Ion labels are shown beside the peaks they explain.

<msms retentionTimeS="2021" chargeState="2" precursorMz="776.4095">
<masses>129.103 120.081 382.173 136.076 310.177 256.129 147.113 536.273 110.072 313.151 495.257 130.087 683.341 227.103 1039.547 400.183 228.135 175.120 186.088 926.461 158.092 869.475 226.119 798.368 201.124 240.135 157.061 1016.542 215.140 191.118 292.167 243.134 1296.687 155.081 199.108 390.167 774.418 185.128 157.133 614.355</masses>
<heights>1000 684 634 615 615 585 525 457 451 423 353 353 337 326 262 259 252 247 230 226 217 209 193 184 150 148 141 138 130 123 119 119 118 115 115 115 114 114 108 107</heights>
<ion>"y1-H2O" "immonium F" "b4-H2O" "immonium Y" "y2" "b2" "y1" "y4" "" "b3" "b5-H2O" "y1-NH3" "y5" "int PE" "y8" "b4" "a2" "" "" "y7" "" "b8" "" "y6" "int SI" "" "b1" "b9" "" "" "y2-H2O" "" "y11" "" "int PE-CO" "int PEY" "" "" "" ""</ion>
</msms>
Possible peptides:
* [Formyl]-QVGSILKDFPEYK	90%
Mods: formylation on the N-terminus; Monoisotopic mass: 1550.7981 Da; Error: +4.1 ppm; Matched intensity: 79%; Source protein: Putative Outer membrane protein, OmpA/MotB family (NITMOv2_0198, A0A0K2G6R5); Position in protein: 325-337; Taxon: Nitrospira moscoviensis; Observed mass: 1550.804 Da

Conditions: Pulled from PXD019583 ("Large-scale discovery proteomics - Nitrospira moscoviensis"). Species of origin: Nitrospira moscoviensis. Recorded for this sample: strain: M-1; genome: NZ_CP011801.1; material: cells; medium: NOB mineral salts medium with nitrite; setting: membrane bioreactor, steady state; extract: membrane protein fraction (DDM solubilised). enzyme=trypsin. Measured on Q Exactive.